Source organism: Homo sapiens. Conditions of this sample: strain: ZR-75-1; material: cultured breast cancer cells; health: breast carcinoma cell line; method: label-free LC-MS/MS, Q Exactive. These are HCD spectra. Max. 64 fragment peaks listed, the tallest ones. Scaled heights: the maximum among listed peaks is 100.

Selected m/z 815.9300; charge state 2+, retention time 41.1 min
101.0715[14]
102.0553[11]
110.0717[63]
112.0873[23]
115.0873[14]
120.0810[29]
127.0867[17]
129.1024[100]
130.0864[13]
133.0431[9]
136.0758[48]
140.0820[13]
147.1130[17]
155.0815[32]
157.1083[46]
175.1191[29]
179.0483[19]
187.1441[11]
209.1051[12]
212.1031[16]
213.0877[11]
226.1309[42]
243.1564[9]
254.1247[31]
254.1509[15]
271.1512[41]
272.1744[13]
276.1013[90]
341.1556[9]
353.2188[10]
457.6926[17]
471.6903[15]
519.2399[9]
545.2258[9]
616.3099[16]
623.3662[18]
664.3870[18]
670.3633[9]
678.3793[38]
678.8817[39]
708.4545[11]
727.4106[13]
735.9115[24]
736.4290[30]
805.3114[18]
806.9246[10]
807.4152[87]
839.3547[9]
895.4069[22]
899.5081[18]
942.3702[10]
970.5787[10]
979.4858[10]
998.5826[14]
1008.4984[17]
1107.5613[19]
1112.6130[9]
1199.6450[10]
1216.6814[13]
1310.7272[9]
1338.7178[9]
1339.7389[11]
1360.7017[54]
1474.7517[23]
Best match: RNPGVVIYVNSRPC[Carbamidomethyl]
Match probability: 99%
Calculated monoisotopic mass: 1629.8409 Da | Precursor mass error: +2.8 ppm | Intensity explained: 53% | Bond coverage: 11 of 13 | Observed mass: 1629.845 Da | Order not shown by the fragments: P3-V5
Fragment matches:
179.0483: y1+
276.1013: y2+
519.2399: y4+
895.4069: y7+
1008.4984: y8+
1107.5613: y9+
1360.7017: y12+
1474.7517: y13+
271.1512: b2+
623.3662: b6+
899.5081: b8+
998.5826: b9+
1112.6130: b10+
1199.6450: b11+
678.3793: b12++
254.1247: b2-NH3+
1338.7178: b12-NH3+
243.1564: a2+
970.5787: a9+
806.9246: parent-H2O++
807.4152: parent-NH3++
127.0867: PG-CO internal
155.0815: PG internal
212.1031: NP internal
254.1509: PGV internal
353.2188: PGVV internal
112.0873: R-NH3 immonium
133.0431: C(cam) immonium
136.0758: Y immonium
678.8817: b12++ iso1